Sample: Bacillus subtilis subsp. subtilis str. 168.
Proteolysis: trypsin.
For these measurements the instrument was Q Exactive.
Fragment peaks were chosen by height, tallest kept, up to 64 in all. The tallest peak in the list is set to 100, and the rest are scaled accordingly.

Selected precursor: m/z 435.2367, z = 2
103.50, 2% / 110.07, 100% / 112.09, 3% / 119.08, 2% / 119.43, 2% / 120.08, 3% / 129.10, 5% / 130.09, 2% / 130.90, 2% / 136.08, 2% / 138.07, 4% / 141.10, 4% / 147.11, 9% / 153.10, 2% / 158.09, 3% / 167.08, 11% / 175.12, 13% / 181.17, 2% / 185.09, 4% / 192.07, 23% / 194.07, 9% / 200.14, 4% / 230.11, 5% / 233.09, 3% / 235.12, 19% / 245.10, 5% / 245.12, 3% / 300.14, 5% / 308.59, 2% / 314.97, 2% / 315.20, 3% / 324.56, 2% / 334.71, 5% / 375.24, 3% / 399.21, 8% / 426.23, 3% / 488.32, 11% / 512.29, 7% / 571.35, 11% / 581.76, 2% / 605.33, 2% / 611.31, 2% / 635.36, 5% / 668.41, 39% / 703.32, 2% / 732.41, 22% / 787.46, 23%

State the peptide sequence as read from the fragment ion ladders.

Precursor (2+) at m/z 435.2367: neutral mass 868.459 Da.

The y ladder begins at 19.018 (water plus a proton) and is read from the C-terminus:
y1 175.12: +156.10 = R
y3 375.24: +200.12 = perhaps L/I + S, or T + V (order unknown)
y4 488.32: +113.08 = L/I
y5 635.36: +147.04 = M(+15.99)
y6 732.41: +97.05 = P
Last y ion to whole peptide (MH+): 137.06 = H

From these steps alone: HPM[Oxidation]L[200.12]R. Leu and Ile weigh the same, so both are written L.

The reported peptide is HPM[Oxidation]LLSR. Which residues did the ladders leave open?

Gap 200.12 -> LS (200.116)
Whole peptide: calculated 868.459 Da, measured 868.459.

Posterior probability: 99%
Assignments: immonium H 110.07, immonium R-NH3 112.09, y1-NH3+ 158.09, y1+ 175.12, b2+ 235.12, PM[Oxidation] internal 245.10, y2-NH3+ 245.12, y3+ 375.24, precursor-H2O++ 426.23, y4+ 488.32, y5-CH4SO+ 571.35, y5+ 635.36, y6-CH4SO+ 668.41, y6+ 732.41